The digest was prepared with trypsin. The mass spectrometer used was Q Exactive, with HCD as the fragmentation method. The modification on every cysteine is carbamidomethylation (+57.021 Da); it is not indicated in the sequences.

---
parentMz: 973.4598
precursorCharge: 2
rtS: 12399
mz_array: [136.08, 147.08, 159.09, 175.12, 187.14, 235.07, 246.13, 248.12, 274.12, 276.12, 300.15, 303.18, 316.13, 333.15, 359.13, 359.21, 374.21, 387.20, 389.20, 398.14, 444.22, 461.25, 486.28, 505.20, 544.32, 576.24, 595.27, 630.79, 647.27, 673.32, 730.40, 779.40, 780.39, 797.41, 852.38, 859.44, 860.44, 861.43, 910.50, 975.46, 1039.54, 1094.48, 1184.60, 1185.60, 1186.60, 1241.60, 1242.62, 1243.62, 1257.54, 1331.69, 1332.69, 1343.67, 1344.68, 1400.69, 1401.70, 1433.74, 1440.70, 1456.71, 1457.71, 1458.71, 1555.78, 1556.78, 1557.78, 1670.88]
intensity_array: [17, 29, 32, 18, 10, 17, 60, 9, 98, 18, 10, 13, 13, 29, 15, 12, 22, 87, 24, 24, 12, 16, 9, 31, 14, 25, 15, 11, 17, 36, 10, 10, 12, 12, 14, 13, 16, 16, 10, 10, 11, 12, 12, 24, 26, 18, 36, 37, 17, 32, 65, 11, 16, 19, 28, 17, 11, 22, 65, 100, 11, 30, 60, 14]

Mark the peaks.
y1 147.08
imm W 159.09
b3 300.15
y2-NH3 316.13
y2 333.15
y4 505.20
y5 576.24
y6 647.27
b8-H2O 779.40
b8-NH3 780.39
b8 797.41
b9 910.50
b10 1039.54

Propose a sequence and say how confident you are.
LGELNAQALELM[Oxidation]AAN[Deamidated]GWQ
Confidence in the match: fairly high

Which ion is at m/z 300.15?
m/z 300.15: b3, the first 3 residues (LGE), charge 1+.

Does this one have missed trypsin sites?
Missed sites: 0.